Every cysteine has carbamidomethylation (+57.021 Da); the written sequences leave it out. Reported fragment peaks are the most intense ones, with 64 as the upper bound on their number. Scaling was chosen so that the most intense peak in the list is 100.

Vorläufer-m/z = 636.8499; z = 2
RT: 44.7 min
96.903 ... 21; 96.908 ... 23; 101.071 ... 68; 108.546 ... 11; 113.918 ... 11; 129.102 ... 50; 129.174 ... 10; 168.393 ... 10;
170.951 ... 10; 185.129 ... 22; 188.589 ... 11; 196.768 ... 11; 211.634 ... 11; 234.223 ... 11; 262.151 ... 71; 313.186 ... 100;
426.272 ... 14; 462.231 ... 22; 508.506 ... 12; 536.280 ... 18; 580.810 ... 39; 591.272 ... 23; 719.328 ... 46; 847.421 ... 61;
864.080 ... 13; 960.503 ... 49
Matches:
* LAQLKQEAESR (near certain)
Mods: none
Formula: C53H93N17O19
Error: +1.5 ppm
Explained intensity: 66%
Cleavages seen: 7 of 10
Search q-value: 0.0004
Neutral mass: 1271.685 Da
Residues the ladder does not order: L1-A2, A8-E9, S10-R11
Peak annotations:
96.903 ... 21 = ?; 96.908 ... 23 = ?; 101.071 ... 68 = imm. Q; 108.546 ... 11 = ?; 113.918 ... 11 = ?; 129.102 ... 50 = ?; 129.174 ... 10 = ?; 168.393 ... 10 = ?;
170.951 ... 10 = ?; 185.129 ... 22 = b2; 188.589 ... 11 = ?; 196.768 ... 11 = ?; 211.634 ... 11 = ?; 234.223 ... 11 = ?; 262.151 ... 71 = y2; 313.186 ... 100 = b3;
426.272 ... 14 = b4; 462.231 ... 22 = y4; 508.506 ... 12 = ?; 536.280 ... 18 = y9-17^2+; 580.810 ... 39 = ?; 591.272 ... 23 = y5; 719.328 ... 46 = y6; 847.421 ... 61 = y7;
864.080 ... 13 = ?; 960.503 ... 49 = y8

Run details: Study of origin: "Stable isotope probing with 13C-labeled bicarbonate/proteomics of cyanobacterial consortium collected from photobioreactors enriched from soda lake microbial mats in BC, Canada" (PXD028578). Derived from Phormidium sp. OSCR. Stable isotope probing with 13C-bicarbonate combined with metaproteomics was used to follow carbon transfer from the cyanobacterium Candidatus Phormidium alkaliphilum to heterotrophic members of an alkaliphilic soda-lake consortium. Cultures from a stirred photobioreactor received 2% 13C bicarbonate under a 16:8 h light:dark cycle. Samples were taken initially and at the end of each day and night over two days. Conditions of this sample: material: cell pellet; treatment: 13C-bicarbonate (2% 13C); setting: stirred photobioreactor, 16:8 h light:dark. The sample was digested using trypsin. Recorded with HCD fragmentation (instrument: Q Exactive).